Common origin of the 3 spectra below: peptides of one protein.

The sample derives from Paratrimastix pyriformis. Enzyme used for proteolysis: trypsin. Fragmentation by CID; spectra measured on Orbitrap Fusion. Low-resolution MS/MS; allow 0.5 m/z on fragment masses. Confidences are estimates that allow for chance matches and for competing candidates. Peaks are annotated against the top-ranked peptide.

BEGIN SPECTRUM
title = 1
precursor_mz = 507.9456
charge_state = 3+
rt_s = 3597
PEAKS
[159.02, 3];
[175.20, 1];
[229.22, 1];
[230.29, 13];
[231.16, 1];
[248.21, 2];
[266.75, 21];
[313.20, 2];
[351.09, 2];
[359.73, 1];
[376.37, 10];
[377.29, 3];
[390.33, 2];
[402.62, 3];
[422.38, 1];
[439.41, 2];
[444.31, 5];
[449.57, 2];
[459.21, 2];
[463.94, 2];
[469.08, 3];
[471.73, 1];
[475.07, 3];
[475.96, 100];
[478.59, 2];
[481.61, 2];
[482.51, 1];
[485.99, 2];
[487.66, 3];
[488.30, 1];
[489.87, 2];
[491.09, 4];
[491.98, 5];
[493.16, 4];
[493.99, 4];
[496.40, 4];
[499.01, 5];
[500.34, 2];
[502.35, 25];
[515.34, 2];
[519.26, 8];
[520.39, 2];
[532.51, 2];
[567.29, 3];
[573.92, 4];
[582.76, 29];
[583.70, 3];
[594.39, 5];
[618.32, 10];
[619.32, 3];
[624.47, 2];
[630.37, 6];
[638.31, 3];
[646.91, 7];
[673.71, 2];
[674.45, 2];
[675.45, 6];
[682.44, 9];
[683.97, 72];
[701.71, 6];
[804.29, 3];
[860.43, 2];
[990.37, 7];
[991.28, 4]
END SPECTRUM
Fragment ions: 376.37 y1 +K[TMT6plex], 532.51 y2 +R, 266.75 y2^2+, 390.33 b1 +[TMT6plex]-C[Carbamidomethyl], 519.26 b2 +E, 618.32 b3 +V, 804.29 b4 +W, 990.37 b6 +AD, 573.92 b7^2+ +R, 630.37 y3-NH3, 159.02 imm(W), 377.29 y1 isotope, 520.39 b2 isotope, 619.32 b3 isotope, 991.28 b6 isotope
Candidates, best first:
1. [TMT6plex]-C[Carbamidomethyl]EVWADRK[TMT6plex], probability 99%

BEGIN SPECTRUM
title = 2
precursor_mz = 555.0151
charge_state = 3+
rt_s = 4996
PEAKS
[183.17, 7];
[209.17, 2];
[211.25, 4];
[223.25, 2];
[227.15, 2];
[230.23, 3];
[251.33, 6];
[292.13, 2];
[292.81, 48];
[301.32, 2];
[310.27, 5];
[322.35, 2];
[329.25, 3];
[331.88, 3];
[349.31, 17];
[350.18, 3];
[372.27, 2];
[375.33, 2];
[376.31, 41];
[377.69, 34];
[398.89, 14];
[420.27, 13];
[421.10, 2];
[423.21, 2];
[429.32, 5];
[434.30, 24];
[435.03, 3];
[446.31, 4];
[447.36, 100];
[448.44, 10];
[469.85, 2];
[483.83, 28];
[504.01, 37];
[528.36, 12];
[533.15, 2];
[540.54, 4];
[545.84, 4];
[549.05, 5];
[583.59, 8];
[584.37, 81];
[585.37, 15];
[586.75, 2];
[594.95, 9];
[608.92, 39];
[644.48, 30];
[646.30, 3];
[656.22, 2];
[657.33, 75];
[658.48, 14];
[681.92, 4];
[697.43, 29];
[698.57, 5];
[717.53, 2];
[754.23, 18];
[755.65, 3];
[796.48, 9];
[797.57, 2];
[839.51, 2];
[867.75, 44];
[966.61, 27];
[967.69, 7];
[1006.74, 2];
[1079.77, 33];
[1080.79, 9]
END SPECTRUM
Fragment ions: 376.31 y1 +K[TMT6plex], 447.36 y2 +A, 584.37 y3 +H, 292.81 y3^2+, 697.43 y4 +L, 349.31 y4^2+, 796.48 y5 +V, 398.89 y5^2+, 1006.74 y7 +PI, 504.01 y7^2+, 681.92 y11^2+, 301.32 b1 +[TMT6plex]-A, 372.27 b2 +A, 528.36 b4 +GV, 657.33 b5 +E, 377.69 b6^2+ +P, 434.30 b7^2+ +I, 966.61 b8 +V, 483.83 b8^2+, 1079.77 b9 +L, 540.54 b9^2+, 608.92 b10^2+ +H, 644.48 b11^2+ +A, 549.05 precursor-H2O^3+, 448.44 y2 isotope, 585.37 y3 isotope, 658.48 b5 isotope, 698.57 y4 isotope, 797.57 y5 isotope, 967.69 b8 isotope, 1080.79 b9 isotope
Candidates, best first:
1. [TMT6plex]-AAGVEPIVLHAK[TMT6plex], probability 99%

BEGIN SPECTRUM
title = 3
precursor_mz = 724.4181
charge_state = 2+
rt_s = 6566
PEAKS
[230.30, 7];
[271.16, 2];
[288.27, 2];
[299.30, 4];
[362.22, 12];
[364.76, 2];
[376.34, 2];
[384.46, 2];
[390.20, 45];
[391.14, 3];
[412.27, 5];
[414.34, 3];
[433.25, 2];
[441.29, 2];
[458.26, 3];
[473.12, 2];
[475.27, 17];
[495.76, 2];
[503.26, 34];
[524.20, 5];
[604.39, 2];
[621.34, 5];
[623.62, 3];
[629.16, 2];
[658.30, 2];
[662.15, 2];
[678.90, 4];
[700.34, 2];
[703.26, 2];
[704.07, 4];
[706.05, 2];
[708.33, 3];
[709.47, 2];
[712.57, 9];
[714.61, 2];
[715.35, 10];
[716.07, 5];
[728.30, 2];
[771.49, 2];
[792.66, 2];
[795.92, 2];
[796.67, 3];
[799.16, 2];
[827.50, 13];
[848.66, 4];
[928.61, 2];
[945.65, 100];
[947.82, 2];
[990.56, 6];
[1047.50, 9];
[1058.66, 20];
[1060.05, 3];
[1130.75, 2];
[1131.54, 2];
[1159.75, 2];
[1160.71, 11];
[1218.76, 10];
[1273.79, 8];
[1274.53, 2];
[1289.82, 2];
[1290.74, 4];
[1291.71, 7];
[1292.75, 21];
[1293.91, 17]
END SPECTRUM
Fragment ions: 288.27 y2 +IR, 458.26 y4 +GI, 621.34 y5 +Y, 848.66 y7 +QV, 945.65 y8 +P, 1058.66 y9 +I, 390.20 b1 +[TMT6plex]-C[Carbamidomethyl], 503.26 b2 +I, 728.30 b4 +PQ, 827.50 b5 +V, 990.56 b6 +Y, 1047.50 b7 +G, 1160.71 b8 +I, 1273.79 b9 +I, 604.39 y5-NH3, 362.22 a1, 475.27 a2, 700.34 a4, 715.35 precursor-H2O^2+, 391.14 b1 isotope
Candidates, best first:
1. [TMT6plex]-C[Carbamidomethyl]IPQVYGIIR, probability 99%

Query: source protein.
Histidine ammonia-lyase (PAPYR_117, A0ABQ8UWS1).

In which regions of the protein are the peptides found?
AAGVEPIVLHAK (186-197), CIPQVYGIIR (292-301), CEVWADRK (974-981).

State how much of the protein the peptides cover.
30 of 1063 residues (3%).